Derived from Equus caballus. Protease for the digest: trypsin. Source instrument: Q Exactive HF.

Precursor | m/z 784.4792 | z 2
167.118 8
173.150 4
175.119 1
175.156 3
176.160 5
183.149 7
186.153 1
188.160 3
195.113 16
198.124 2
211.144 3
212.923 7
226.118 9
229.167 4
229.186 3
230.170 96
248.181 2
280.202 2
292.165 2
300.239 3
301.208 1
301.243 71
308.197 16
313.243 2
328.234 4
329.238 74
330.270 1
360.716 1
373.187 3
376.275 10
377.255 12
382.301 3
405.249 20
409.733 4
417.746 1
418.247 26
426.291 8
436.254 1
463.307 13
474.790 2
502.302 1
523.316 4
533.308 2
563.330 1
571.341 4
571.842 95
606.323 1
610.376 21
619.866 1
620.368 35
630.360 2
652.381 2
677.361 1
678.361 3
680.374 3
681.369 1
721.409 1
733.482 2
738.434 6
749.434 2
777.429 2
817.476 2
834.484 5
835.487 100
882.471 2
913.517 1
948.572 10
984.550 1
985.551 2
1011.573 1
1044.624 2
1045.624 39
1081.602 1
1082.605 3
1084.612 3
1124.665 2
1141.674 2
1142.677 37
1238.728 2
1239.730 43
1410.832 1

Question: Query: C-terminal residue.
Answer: Residue: lysine (K).

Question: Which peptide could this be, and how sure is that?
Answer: {"(tmt)-VPPPLPQFSK(tmt)": "99%"}

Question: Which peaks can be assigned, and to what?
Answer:
167.12  PP-CO internal
183.15  PL-CO internal
195.11  PP internal
198.12  PQ-CO internal
211.14  PL internal
226.12  PQ internal
230.17  cleaved tag
292.17  PPP internal
301.24  a1
308.20  PPL internal
329.24  b1
373.19  PQF internal
376.28  y1
405.25  PPPL internal
409.73  y5-NH3²⁺
418.25  y5²⁺
426.29  b2
436.25  PLPQ internal
463.31  y2
474.79  y6²⁺
502.30  PPPLP internal
523.32  y7²⁺
533.31  PPLPQ internal
563.33  y8-NH3²⁺
571.84  y8²⁺
610.38  y3
620.37  y9²⁺
630.36  PPPLPQ internal
680.37  PPLPQF internal
721.41  y4-NH3
733.48  b5
738.43  y4
817.48  y5-H2O
835.49  y5
948.57  y6
1045.62  y7
1124.67  y8-H2O
1142.68  y8
1239.73  y9